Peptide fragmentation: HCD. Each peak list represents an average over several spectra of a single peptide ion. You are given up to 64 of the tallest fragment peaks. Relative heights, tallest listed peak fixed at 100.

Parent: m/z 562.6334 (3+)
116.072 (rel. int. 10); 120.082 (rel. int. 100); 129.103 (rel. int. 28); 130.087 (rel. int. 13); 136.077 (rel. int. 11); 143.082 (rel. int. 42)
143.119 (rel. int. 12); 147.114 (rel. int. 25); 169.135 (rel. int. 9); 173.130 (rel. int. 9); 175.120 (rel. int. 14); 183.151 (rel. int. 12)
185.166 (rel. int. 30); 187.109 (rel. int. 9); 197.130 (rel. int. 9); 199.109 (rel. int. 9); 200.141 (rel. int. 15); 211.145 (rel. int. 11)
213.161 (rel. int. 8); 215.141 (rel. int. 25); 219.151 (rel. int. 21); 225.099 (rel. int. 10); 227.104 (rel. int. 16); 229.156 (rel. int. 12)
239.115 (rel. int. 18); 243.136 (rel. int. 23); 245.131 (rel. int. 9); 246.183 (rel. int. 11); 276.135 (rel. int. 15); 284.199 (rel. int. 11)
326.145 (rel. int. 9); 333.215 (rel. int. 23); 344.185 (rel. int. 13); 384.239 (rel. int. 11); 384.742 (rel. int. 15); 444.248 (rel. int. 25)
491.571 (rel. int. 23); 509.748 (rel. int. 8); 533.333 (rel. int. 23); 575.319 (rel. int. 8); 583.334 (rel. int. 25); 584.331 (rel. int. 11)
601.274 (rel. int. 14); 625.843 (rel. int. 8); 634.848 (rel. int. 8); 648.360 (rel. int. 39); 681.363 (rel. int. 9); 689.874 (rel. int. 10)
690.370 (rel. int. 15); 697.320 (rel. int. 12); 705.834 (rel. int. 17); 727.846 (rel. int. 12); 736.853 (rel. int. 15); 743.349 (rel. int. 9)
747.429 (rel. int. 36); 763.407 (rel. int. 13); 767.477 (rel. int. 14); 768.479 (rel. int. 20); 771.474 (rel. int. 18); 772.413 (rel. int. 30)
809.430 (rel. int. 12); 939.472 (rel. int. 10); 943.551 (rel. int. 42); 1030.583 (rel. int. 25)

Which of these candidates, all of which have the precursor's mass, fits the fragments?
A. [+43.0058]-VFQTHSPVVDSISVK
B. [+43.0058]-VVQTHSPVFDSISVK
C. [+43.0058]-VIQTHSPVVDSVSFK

Choice A ([+43.0058]-VFQTHSPVVDSISVK).

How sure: 99%
Annotated peaks: 147.114 (y1) | 246.183 (y2) | 333.215 (y3) | 533.333 (y5) | 648.360 (y6) | 747.429 (y7) | 943.551 (y9) | 1030.583 (y10) | 584.331 (y11++) | 634.848 (y12++) | 772.413 (y14++) | 143.082 (b1) | 743.349 (b6) | 939.472 (b8) | 129.103 (y1-H2O) | 130.087 (y1-NH3) | 229.156 (y2-NH3) | 215.141 (y4-NH3++) | 575.319 (y11-H2O++) | 625.843 (y12-H2O++) | 689.874 (y13-H2O++) | 690.370 (y13-NH3++) | 763.407 (y14-H2O++) | 169.135 (int(PV-CO)) | 187.109 (int(SV)) | 197.130 (int(PV)) | 225.099 (int(HS)) | 239.115 (int(TH)) | 276.135 (int(FQ)) | 326.145 (int(THS)) | 120.082 (F immonium)